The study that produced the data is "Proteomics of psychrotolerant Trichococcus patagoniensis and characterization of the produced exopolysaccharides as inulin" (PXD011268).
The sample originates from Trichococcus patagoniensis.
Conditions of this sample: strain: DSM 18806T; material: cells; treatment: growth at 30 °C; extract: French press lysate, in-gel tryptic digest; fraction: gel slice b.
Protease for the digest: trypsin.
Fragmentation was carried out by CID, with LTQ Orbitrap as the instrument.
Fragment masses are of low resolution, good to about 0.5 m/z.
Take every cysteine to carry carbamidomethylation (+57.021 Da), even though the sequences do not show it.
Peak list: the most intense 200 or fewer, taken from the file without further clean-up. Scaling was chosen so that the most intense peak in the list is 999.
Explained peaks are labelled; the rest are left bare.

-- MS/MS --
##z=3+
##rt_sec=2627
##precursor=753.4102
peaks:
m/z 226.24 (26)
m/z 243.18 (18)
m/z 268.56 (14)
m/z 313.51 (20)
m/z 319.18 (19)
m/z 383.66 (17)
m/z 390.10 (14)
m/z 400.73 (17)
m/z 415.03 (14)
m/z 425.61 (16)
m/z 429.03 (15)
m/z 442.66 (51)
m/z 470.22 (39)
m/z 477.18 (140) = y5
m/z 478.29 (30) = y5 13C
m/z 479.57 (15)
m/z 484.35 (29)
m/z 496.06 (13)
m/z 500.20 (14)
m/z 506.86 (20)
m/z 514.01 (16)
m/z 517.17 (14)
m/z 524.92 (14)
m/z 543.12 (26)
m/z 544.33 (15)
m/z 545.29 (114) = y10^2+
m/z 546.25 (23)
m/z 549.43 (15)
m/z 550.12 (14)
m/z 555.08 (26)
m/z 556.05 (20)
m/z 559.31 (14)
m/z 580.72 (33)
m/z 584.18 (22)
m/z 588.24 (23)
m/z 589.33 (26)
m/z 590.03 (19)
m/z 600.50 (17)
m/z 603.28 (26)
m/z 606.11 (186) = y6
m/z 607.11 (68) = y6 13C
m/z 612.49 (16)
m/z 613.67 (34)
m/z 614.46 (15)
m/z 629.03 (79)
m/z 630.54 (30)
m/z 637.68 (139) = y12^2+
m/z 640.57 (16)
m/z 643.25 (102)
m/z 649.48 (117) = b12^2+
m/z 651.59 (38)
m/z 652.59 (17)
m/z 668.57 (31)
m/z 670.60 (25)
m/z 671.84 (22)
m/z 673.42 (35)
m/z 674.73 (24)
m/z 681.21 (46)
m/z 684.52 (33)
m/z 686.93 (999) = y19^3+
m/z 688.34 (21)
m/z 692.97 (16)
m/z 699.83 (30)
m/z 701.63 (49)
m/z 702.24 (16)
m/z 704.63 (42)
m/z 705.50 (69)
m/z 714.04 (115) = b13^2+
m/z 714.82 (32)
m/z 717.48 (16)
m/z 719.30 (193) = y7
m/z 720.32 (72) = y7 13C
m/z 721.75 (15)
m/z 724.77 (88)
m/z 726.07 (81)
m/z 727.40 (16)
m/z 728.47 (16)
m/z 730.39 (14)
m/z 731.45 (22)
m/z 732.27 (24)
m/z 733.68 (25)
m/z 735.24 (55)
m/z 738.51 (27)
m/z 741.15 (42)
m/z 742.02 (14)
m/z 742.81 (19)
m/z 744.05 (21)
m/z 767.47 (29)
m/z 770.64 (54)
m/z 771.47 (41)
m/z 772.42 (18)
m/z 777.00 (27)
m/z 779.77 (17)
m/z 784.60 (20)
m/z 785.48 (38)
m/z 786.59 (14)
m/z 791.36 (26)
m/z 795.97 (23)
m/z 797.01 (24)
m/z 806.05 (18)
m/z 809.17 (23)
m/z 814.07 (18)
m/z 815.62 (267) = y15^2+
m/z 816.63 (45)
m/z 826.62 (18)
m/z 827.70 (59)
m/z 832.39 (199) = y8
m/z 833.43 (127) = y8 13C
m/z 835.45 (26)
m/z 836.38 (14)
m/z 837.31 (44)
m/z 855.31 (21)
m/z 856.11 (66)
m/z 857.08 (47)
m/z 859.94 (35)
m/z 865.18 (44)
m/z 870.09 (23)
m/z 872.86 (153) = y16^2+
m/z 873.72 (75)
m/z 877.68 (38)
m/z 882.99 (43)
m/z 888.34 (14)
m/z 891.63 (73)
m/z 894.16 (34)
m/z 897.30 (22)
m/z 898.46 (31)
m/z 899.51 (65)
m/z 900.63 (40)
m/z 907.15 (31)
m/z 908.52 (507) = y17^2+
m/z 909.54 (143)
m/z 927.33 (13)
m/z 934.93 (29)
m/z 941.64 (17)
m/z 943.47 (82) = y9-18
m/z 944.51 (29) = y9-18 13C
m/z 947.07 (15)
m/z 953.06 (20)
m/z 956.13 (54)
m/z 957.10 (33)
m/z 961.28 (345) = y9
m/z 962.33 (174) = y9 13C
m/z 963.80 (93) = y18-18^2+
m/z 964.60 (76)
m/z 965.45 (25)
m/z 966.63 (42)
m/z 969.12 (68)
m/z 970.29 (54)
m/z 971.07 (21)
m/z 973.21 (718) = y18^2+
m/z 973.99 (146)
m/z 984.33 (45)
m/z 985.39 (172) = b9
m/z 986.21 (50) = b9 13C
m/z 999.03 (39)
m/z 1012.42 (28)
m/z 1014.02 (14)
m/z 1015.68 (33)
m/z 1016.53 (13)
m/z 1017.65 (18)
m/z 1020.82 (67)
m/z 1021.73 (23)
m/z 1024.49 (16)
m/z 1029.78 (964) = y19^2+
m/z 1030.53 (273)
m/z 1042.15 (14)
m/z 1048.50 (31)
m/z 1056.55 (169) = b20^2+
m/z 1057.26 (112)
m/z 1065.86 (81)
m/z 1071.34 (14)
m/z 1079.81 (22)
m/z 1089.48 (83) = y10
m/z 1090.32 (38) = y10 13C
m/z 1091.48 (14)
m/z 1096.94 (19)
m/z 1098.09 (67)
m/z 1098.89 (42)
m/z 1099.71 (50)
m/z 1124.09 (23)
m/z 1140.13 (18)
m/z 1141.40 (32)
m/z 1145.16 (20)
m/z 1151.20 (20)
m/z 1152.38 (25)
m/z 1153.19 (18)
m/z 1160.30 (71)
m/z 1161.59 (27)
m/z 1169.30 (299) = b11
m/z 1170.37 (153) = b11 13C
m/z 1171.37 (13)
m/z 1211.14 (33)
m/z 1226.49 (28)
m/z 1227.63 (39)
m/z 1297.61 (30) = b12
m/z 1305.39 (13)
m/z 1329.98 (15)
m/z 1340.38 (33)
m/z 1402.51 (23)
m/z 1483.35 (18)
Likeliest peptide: SLLEADKVELAKELLESAGDK (near certain, 99%)
Modified residues: none
Theoretical neutral mass: 2257.2053 Da
Precursor error: +1.5 ppm
Explained intensity: 55%
Bonds covered: 13 of 20
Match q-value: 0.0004
Organism: Trichococcus patagoniensis
Neutral mass: 2257.209 Da
Stretches of unproven order: S1-L2, K7-E9, L10-A11, S17-D20